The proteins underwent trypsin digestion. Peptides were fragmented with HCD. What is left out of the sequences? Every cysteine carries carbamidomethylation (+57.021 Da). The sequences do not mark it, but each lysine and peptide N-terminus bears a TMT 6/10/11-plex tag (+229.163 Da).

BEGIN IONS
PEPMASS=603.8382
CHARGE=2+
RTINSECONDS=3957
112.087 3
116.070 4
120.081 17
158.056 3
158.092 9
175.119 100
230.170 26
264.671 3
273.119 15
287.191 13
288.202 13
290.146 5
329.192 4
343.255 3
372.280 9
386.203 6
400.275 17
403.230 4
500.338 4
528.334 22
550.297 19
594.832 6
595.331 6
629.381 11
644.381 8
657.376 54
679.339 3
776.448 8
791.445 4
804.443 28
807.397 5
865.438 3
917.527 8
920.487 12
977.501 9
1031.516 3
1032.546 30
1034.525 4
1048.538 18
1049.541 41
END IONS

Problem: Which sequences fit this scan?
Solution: GLQEFLDR 99%

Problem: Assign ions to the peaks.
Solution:
112.087  imm. R-NH3
120.081  imm. F
158.092  y1-NH3
175.119  y1
230.170  intact tag
273.119  y2-NH3
287.191  b1
290.146  y2
372.280  a2
386.203  y3-NH3
400.275  b2
403.230  y3
500.338  a3
528.334  b3
550.297  y4
594.832  p-H2O^2+
595.331  p-H2O^2+ 13C
629.381  a4
657.376  b4
679.339  y5
776.448  a5
804.443  b5
807.397  y6
917.527  b6
920.487  y7
1032.546  b7

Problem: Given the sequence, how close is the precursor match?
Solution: A theoretical m/z of 603.8376 puts the error at +0.9 ppm.

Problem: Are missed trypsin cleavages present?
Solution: It has none.

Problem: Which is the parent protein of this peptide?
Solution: Nuclear pore complex protein Nup155 (NUP155, O75694, Homo sapiens), residues 716 to 723; number of other genes with the same peptide: 1.

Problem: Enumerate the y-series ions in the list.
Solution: y1, y2, y3, y4, y5, y6 and y7.